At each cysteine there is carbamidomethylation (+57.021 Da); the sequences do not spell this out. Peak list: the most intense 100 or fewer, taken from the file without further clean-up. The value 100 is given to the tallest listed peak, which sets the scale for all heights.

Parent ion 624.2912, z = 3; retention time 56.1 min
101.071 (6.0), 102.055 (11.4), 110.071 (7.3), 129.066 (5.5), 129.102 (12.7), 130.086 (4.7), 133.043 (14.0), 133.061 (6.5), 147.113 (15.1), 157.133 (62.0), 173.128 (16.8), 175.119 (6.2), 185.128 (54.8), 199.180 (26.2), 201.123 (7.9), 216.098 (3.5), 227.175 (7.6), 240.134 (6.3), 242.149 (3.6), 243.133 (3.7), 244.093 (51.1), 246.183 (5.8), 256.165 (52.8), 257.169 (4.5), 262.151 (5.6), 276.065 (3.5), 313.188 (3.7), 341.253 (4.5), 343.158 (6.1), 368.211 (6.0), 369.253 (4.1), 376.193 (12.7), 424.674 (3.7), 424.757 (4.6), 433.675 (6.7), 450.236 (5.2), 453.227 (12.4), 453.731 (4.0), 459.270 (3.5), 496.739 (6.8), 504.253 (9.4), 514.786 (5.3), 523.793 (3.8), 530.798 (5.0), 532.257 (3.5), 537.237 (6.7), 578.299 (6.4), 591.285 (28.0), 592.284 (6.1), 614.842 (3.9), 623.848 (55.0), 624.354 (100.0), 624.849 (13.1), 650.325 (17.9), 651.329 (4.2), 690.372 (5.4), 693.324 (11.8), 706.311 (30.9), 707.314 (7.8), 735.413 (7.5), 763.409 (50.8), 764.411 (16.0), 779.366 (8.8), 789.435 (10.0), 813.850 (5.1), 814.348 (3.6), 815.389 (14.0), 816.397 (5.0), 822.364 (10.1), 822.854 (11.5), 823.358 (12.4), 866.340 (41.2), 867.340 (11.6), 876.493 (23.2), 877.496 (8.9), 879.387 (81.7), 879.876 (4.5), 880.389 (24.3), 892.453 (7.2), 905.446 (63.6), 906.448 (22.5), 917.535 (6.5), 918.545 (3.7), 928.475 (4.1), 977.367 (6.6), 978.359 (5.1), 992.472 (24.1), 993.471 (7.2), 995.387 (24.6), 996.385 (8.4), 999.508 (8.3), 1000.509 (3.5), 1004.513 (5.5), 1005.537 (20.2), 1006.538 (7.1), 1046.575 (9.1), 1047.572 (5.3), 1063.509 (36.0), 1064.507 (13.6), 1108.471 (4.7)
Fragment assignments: 175.12 is y1 +R, 262.15 is y2 +S, 376.19 is y3 +N, 504.25 is y4 +Q, 591.29 is y5 +S, 706.31 is y6 +D, 866.34 is y7 +C, 433.68 is y7²⁺, 995.39 is y8 +E, 1108.47 is y9 +I, 822.85 is y15²⁺, 879.39 is y16²⁺ +I, 227.18 is b2 +II, 650.33 is b7, 763.41 is b8 +I, 876.49 is b9 +I, 1005.54 is b10 +E, 424.67 is y7-H2O²⁺, 977.37 is y8-H2O, 813.85 is y15-H2O²⁺, 199.18 is a2, 735.41 is a8, 101.07 is imm. Q, 102.06 is imm. E, 110.07 is imm. H, 133.04 is imm. C(cam), 592.28 is y5 M+1, 651.33 is b7 M+1, 707.31 is y6 M+1, 764.41 is b8 M+1, 814.35 is y15-H2O²⁺ M+1, 823.36 is y15²⁺ M+1, 867.34 is y7 M+1, 877.50 is b9 M+1, 996.39 is y8 M+1, 1006.54 is b10 M+1
Interpretation: IIGDHGGIIECDSQNSR (0.90)
Mods: only the fixed ones
Chemical formula: C75H123N25O29S
Intensity explained: 38%
Bond coverage: 12 of 16
Observed mass: 1869.852 Da
Likely co-fragmented peptide: AIALGEDQGM[+15.9949]VK (2+), giving 147.11 is y1, 185.13 is b2, 246.18 is y2, 256.17 is b3, 369.25 is b4, 450.24 is y4, 578.30 is y5, 693.32 is y6, 822.36 is y7, 992.47 is y9, 1063.51 is y10

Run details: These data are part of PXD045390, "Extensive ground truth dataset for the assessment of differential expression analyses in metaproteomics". Protein digestion was performed with trypsin. Spectra were recorded on Orbitrap Exploris 480 using HCD fragmentation.